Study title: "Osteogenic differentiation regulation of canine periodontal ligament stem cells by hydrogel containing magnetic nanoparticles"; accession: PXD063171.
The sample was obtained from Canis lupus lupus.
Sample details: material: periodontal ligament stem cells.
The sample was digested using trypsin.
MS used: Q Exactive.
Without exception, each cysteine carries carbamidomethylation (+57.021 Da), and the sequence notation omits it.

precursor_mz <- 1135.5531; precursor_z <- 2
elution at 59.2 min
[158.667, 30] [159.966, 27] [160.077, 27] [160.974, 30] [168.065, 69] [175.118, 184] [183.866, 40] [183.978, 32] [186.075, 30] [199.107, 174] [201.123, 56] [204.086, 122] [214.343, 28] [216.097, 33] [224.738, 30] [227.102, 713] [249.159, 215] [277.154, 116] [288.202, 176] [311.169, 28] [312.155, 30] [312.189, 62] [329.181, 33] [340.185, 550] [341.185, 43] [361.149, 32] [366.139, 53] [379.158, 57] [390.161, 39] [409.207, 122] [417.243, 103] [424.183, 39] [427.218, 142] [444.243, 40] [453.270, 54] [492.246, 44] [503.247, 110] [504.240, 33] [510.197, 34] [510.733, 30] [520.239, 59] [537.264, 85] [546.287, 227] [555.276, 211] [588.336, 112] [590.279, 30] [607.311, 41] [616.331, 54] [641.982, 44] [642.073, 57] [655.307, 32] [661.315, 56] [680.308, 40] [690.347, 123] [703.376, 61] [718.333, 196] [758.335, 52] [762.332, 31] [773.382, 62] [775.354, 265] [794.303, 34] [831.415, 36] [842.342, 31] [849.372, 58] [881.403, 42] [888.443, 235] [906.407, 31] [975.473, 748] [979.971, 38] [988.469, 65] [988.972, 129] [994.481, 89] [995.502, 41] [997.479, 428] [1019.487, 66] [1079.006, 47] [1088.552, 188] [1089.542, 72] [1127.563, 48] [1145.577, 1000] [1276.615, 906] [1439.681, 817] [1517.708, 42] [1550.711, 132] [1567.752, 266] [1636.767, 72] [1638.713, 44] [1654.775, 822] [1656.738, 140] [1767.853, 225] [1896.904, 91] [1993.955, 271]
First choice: LYPELSQYMGLSLNDEEIR
Est. probability: 99%
Precursor mass error: -0.9 ppm | Explained intensity: 81% | Bond coverage: 18 of 18 | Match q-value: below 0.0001 | Measured neutral mass: 2269.092 Da | Order not fixed by the main ion series: none
Peak identities:
y1: 175.118
int(PE-CO): 199.107
int(LS): 201.123
int(SQ): 216.097
int(PE): 227.102
a2: 249.159
b2: 277.154
y2: 288.202
int(LSQ-H2O): 311.169
int(LSQ): 329.181
int(PEL): 340.185
int(SQY-H2O): 361.149
int(SQY): 379.158
y3: 417.243
int(PELS): 427.218
int(LSQY): 492.246
b4: 503.247
int(SQYM): 510.197
y4: 546.287
int(PELSQ): 555.276
a5: 588.336
b5: 616.331
y5: 661.315
b6: 703.376
y6-NH3: 758.335
y6: 775.354
b7: 831.415
y7: 888.443
y8: 975.473
y17-H2O++: 988.469
y17-NH3++: 988.972
b8: 994.481
y17++: 997.479
y18++: 1079.006
y9: 1088.552
y10-H2O: 1127.563
y10: 1145.577
y11: 1276.615
y12: 1439.681
y13-NH3: 1550.711
y13: 1567.752
y14-H2O: 1636.767
y14: 1654.775
y15: 1767.853
y16: 1896.904
y17: 1993.955